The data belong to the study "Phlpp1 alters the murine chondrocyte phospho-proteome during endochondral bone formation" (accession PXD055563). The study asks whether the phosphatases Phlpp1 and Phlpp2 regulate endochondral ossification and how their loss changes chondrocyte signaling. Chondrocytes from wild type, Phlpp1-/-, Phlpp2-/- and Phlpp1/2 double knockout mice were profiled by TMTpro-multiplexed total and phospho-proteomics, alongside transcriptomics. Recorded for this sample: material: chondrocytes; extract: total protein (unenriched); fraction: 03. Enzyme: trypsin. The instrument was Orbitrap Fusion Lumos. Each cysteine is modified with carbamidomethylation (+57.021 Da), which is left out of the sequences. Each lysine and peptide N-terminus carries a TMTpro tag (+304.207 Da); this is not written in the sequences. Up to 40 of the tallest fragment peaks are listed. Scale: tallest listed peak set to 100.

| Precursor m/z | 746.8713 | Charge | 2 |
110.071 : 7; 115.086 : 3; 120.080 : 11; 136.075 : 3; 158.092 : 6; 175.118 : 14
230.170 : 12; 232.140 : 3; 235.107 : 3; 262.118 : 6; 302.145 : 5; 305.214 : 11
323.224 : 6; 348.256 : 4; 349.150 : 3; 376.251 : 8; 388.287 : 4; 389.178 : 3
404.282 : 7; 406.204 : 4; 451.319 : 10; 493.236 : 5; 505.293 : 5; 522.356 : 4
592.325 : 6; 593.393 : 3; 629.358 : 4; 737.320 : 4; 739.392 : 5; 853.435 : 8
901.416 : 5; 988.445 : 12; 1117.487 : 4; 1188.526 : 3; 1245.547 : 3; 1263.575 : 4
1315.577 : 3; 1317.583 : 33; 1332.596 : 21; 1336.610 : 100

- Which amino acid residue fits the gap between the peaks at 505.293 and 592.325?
  The observed gap, 87.032, agrees with the residue mass of serine (S), 87.032.

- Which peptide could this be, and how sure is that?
  AESFNFSSSGR (confidence 99%)

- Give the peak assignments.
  [(120.08, "imm(F)"), (158.09, "y(1)-NH3"), (175.12, "y(1)"), (232.14, "y(2)"), (302.15, "y(3)-NH3"), (305.21, "cleaved tag"), (348.26, "a(1)"), (349.15, "internal SFN"), (376.25, "b(1)"), (389.18, "y(4)-NH3"), (406.20, "y(4)"), (493.24, "y(5)"), (505.29, "b(2)"), (592.33, "b(3)"), (737.32, "y(7)-NH3"), (739.39, "b(4)"), (853.44, "b(5)"), (901.42, "y(8)"), (988.45, "y(9)"), (1117.49, "y(10)")]

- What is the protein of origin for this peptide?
  tRNA pseudouridine synthase Pus10 (Pus10, Q9D3U0), residues 330 to 340.

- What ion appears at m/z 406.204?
  m/z 406.204 corresponds to y(4), i.e. the last 4 residues (SSGR), charge 1+.

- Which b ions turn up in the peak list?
  b1, b2, b3, b4 and b5.